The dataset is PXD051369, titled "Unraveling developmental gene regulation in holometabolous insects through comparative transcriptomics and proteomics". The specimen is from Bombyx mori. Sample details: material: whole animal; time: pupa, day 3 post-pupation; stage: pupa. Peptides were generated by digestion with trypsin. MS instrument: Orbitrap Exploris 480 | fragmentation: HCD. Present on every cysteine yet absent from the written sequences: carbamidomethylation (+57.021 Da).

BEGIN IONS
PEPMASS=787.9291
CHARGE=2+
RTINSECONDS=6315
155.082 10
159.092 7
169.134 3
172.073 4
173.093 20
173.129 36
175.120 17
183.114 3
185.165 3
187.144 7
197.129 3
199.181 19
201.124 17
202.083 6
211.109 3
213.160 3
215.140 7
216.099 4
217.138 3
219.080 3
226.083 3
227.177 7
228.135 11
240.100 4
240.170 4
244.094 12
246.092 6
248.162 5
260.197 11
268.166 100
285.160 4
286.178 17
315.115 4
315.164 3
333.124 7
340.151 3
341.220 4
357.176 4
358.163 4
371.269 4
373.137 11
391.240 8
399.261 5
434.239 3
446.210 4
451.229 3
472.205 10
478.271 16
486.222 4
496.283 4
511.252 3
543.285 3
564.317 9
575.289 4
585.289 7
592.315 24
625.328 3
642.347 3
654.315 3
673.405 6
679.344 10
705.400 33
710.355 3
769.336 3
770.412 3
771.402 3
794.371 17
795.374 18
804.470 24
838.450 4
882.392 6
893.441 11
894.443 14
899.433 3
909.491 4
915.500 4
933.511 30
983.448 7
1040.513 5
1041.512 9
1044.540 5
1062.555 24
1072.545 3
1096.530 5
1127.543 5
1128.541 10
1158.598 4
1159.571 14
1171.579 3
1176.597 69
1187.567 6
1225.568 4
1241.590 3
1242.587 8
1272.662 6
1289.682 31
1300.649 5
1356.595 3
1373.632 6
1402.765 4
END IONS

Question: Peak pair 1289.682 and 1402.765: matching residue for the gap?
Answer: The gap amounts to 113.083; the matching residue is leucine or isoleucine (L/I) at residue mass 113.084.

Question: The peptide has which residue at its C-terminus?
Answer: Lysine [K].

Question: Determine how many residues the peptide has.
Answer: Its length is 14 residues.

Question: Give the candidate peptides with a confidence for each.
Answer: ATIINEEVLNSMLK
Match confidence: near certain, 99%

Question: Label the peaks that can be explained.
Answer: 260.197 -> y2 | 391.240 -> y3 | 478.271 -> y4 | 592.315 -> y5 | 705.400 -> y6 | 804.470 -> y7 | 933.511 -> y8 | 1062.555 -> y9 | 1176.597 -> y10 | 1289.682 -> y11 | 1402.765 -> y12 | 173.093 -> b2 | 286.178 -> b3 | 399.261 -> b4 | 642.347 -> b6 | 575.289 -> y5-NH3 | 915.500 -> y8-H2O | 1044.540 -> y9-H2O | 1159.571 -> y10-NH3 | 1272.662 -> y11-NH3 | 155.082 -> b2-H2O | 268.166 -> b3-H2O | 496.283 -> b5-NH3 | 371.269 -> a4 | 185.165 -> internal VL-CO | 187.144 -> internal TI-CO | 197.129 -> internal TI-H2O | 199.181 -> internal II-CO | 202.083 -> internal NS | 213.160 -> internal VL | 215.140 -> internal TI | 216.099 -> internal NE-CO | 219.080 -> internal SM | 226.083 -> internal NE-H2O | 227.177 -> internal II | 228.135 -> internal IN | 244.094 -> internal NE | 315.115 -> internal NSM-H2O | 333.124 -> internal NSM | 340.151 -> internal EEV-H2O | 341.220 -> internal IIN | 357.176 -> internal INE | 358.163 -> internal EEV | 373.137 -> internal NEE | 446.210 -> internal LNSM | 472.205 -> internal NEEV | 486.222 -> internal INEE

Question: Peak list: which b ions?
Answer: b2, b3, b4 and b6.